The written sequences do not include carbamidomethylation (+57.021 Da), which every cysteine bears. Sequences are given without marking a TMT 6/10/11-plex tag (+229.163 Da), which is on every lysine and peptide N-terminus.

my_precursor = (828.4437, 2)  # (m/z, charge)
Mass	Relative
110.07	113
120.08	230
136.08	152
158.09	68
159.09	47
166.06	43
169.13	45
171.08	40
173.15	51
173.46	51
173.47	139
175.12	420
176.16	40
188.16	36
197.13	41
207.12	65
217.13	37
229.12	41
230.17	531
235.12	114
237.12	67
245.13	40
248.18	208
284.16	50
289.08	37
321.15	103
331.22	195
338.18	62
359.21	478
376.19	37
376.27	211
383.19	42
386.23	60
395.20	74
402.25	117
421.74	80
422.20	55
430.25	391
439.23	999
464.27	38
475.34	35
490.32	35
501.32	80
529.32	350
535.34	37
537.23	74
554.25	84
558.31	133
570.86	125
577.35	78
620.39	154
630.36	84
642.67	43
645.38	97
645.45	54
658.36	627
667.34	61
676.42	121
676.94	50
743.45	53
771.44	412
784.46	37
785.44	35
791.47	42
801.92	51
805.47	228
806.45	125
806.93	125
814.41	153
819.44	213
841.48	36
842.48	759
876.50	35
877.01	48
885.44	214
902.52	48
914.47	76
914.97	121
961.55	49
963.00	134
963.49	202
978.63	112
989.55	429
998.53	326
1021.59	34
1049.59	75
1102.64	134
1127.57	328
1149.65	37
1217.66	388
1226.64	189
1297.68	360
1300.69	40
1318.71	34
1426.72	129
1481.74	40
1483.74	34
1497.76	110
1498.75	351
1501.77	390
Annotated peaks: 175.12 -> y1 +R; 338.18 -> y2 +Y; 439.23 -> y3 +T; 554.25 -> y4 +D; 667.34 -> y5 +I; 814.41 -> y6 +F; 885.44 -> y7 +A; 998.53 -> y8 +L; 1127.57 -> y9 +E; 1226.64 -> y10 +V; 1297.68 -> y11 +A; 359.21 -> b1 +E; 430.25 -> b2 +A; 529.32 -> b3 +V; 658.36 -> b4 +E; 771.44 -> b5 +L; 842.48 -> b6 +A; 989.55 -> b7 +F; 1102.64 -> b8 +I; 1217.66 -> b9 +D; 1318.71 -> b10 +T; 158.09 -> y1-NH3; 321.15 -> y2-NH3; 422.20 -> y3-NH3; 537.23 -> y4-NH3; 1300.69 -> b10-H2O; 331.22 -> a1; 402.25 -> a2; 501.32 -> a3; 630.36 -> a4; 743.45 -> a5; 961.55 -> a7; 819.44 -> parent-H2O^2; 229.12 -> int(VE); 376.19 -> int(FID); 120.08 -> immonium F; 136.08 -> immonium Y; 230.17 -> intact tag
Peptide matches:
1. EAVELAFIDTYR [99%]
Modifications: only the fixed ones; Chemical formula: C73[13C]4H119N16[15N]O23; Calculated mass: 1654.8769 Da; Precursor error: -2.5 ppm; Backbone bonds with an ion: 11 of 11; Source protein: asparagine--tRNA ligase (CTHT_0069950, G0SHG6); Species: Chaetomium thermophilum; Order taken from the database: none

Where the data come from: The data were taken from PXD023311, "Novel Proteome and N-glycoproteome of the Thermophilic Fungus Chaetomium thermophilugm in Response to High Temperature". Species sampled: Thermochaetoides thermophila. Sample conditions: strain: CGMCC 3.17990; material: mycelium; medium: CCM medium; time: 3 days growth; temperature: 30, 50 and 55 °C mixed in one TMT set; fraction: 12. Digest: trypsin. Fragmentation was carried out by HCD, with Q Exactive Plus as the instrument.